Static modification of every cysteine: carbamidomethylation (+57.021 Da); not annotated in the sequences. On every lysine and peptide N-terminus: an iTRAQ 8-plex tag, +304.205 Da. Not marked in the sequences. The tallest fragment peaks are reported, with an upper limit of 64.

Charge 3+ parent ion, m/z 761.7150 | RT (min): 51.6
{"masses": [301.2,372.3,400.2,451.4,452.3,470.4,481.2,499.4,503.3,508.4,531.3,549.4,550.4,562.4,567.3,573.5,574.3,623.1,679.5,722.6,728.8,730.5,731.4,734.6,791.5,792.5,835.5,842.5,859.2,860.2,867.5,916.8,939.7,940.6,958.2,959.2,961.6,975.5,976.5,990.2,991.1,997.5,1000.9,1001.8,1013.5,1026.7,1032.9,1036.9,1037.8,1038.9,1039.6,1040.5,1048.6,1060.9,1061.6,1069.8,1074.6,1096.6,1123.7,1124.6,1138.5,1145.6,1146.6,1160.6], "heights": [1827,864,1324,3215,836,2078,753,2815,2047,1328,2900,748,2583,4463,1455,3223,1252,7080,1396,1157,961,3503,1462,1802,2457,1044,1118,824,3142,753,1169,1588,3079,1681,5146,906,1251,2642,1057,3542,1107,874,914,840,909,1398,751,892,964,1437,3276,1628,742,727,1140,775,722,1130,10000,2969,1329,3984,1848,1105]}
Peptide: M(+15.99)DATANDVPSPYEVK, carrying a sodium ion in place of a proton (+21.982 Da) at an undetermined site, probability 0.90
Protein: Protein disulfide-isomerase A3 (Pdia3, P11598)
Annotation:
- 451.4: y(1)+
- 470.4: y(5)++
- 531.3: b(7)++
- 549.4: b(2)-H2O+
- 550.4: y(2)+
- 562.4: y(7)++
- 567.3: b(2)+
- 679.5: y(3)+
- 842.5: y(4)+
- 859.2: y(13)++
- 867.5: b(13)++
- 916.8: y(14)++ or b(14)++
- 939.7: y(5)+
- 940.6: y(5)+ M+1
- 1026.7: y(6)+
- 1061.6: b(7)+
- 1123.7: y(7)+
- 1124.6: y(7)+ M+1
- 1160.6: b(8)+

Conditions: The origin of the sample is Rattus rattus. Cleavage enzyme: trypsin. MS instrument: LTQ Orbitrap Velos | fragmentation: CID. Fragment masses are of low resolution, good to about 0.5 m/z.